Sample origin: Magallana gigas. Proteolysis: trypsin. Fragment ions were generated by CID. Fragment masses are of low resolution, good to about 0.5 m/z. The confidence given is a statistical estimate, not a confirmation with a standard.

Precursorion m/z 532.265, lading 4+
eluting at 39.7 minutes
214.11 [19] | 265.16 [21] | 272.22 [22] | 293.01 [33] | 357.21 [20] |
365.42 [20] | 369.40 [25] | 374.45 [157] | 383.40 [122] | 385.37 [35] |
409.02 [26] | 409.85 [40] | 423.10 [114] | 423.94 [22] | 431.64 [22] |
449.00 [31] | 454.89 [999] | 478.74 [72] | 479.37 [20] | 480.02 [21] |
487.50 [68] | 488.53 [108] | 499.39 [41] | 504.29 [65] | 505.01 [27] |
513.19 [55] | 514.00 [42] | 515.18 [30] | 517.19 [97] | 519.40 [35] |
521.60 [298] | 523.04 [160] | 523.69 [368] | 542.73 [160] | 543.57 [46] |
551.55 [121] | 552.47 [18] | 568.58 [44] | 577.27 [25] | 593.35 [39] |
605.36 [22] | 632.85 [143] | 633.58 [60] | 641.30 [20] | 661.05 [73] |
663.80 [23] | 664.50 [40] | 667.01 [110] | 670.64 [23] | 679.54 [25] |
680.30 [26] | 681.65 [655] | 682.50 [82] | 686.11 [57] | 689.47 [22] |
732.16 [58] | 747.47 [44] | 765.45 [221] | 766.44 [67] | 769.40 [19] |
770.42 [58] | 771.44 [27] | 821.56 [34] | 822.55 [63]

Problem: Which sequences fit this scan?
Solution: AGSRYETPYQQGVTHYLR
Probability: 99%
Other contenders: none

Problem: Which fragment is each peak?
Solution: y5 689.47, y9++ 551.55, y11++ 681.65, y11+++ 454.89, y12+++ 488.53, y16+++ 667.01, b7 765.45, b7++ 383.40, b5-H2O 517.19, b7 isotope 766.44